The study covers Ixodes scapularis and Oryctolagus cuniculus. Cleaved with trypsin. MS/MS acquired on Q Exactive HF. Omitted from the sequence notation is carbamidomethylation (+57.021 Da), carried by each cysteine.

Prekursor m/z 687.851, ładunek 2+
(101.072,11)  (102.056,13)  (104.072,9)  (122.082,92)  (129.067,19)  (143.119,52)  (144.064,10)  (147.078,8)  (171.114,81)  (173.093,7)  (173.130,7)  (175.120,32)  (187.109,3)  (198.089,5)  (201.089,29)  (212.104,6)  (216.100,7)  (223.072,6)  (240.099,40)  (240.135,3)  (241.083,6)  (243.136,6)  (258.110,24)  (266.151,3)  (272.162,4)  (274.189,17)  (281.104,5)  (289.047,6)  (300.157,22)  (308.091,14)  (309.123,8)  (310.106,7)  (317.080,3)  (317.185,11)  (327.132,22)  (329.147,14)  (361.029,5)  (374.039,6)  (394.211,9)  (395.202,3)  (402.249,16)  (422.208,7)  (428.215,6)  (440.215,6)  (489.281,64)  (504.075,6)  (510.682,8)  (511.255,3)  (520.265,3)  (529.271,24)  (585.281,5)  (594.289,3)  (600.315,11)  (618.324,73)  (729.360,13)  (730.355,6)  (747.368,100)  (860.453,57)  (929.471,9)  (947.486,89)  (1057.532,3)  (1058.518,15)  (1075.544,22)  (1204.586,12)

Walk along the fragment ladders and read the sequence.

The precursor at m/z 687.851 with charge 2+ has a neutral mass of 1373.687 Da.

Here is the y series, read from the C-terminus and starting from water plus a proton (19.018):
y1 175.120: +156.102 = R
y2 274.189: +99.069 = V
y3 402.249: +128.060 = Q
y4 489.281: +87.032 = S
y5 618.324: +129.043 = E
y6 747.368: +129.044 = E
y7 860.453: +113.085 = L/I
y8 947.486: +87.033 = S
y9 1075.544: +128.058 = Q
y10 1204.586: +129.042 = E
Taking the last y ion from MH+ leaves 170.11 = a gap (could be A + V, or G + L/I, in either order)

b ladder (N-terminus first), start = proton (1.007):
b2 171.114: +170.107 = a gap (could be A + V, or G + L/I, in either order)
b3 300.157: +129.043 = E
b4 428.215: +128.058 = Q

What the steps support is <170.107>EQSLEESQVR; they leave the rest open. Any L could be I.

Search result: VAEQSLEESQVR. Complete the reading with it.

170.107: VA, 170.106 by calculation
The whole peptide comes to 1373.679 Da, against 1373.687 measured.

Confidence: 99%
Marked peaks: 101.072 is imm(Q) | 102.056 is imm(E) | 143.119 is a2+ | 171.114 is b2+ | 173.093 is internal AE-CO | 175.120 is y1+ | 198.089 is internal QS-H2O | 201.089 is internal AE | 216.100 is internal QS | 240.099 is internal EQ-H2O | 243.136 is internal LE | 258.110 is internal EQ | 272.162 is a3+ | 274.189 is y2+ | 300.157 is b3+ | 329.147 is internal AEQ | 402.249 is y3+ | 428.215 is b4+ | 489.281 is y4+ | 529.271 is y9-H2O++ | 594.289 is y10-NH3++ | 600.315 is y5-H2O+ | 618.324 is y5+ | 729.360 is y6-H2O+ | 747.368 is y6+ | 860.453 is y7+ | 929.471 is y8-H2O+ | 947.486 is y8+ | 1057.532 is y9-H2O+ | 1058.518 is y9-NH3+ | 1075.544 is y9+ | 1204.586 is y10+